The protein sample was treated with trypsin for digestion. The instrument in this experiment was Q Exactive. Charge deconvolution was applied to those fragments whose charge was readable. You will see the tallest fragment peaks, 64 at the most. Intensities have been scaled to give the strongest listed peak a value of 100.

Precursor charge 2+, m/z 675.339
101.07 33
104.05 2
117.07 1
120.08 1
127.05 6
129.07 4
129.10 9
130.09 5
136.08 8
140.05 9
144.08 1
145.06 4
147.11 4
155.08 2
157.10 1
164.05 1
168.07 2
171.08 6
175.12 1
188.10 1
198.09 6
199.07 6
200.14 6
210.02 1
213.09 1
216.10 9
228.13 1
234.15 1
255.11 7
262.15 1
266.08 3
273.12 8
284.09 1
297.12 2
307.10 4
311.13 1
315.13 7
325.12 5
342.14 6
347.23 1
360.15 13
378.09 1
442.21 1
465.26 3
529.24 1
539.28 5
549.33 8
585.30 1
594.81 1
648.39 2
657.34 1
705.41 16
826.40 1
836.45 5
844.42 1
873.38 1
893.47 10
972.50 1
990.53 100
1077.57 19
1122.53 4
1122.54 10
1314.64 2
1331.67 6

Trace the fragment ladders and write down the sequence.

From precursor m/z 675.339 and charge 2+, the neutral mass comes to 1348.663 Da.

With water plus a proton (19.018) as the starting point, the y ladder from the C-terminus reads:
y1 147.11: +128.09 = K
y3 347.23: +200.12 = tentatively L/I + S, or T + V, order unknown
y5 549.33: +202.10 = tentatively T + T
y6 648.39: +99.06 = V
y7 705.41: +57.02 = G
y8 836.45: +131.04 = M
y9 893.47: +57.02 = G
y10 990.53: +97.06 = P
y11 1077.57: +87.04 = S
Delta mass, final y ion to intact peptide (MH+): 272.10 = an unresolved gap

b ladder as read from the N-terminus, with a proton (1.007) as the base:
b2 145.06: +144.05 = tentatively G + S, order unknown
b3 273.12: +128.06 = Q
b4 360.15: +87.03 = S

These singly charged ions give only part of the sequence: [gap 144.05]QSPGMGV[gap 202.10][gap 200.12]K.

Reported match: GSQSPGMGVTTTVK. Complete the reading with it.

144.05 = GS (calculated 144.053)
202.10 = TT (calculated 202.095)
200.12 = TV (calculated 200.116)
The whole peptide comes to 1348.666 Da, against 1348.663 measured.

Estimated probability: 0.99
Identified fragments:
m/z 101.07: immonium Q
m/z 104.05: immonium M
m/z 117.07: a2
m/z 127.05: b2-18
m/z 129.10: y1-18
m/z 130.09: y1-17
m/z 145.06: b2
m/z 147.11: y1
m/z 155.08: int. PG
m/z 157.10: int. GV
m/z 188.10: int. SQ-28
m/z 198.09: int. SQ-18
m/z 216.10: int. SQ
m/z 255.11: b3-18
m/z 273.12: b3
m/z 342.14: b4-18
m/z 347.23: y3
m/z 360.15: b4
m/z 442.21: int. PGMGV
m/z 539.28: y11(2+)
m/z 549.33: y5
m/z 594.81: y12-17(2+)
m/z 648.39: y6
m/z 705.41: y7
m/z 836.45: y8
m/z 893.47: y9
m/z 990.53: y10
m/z 1077.57: y11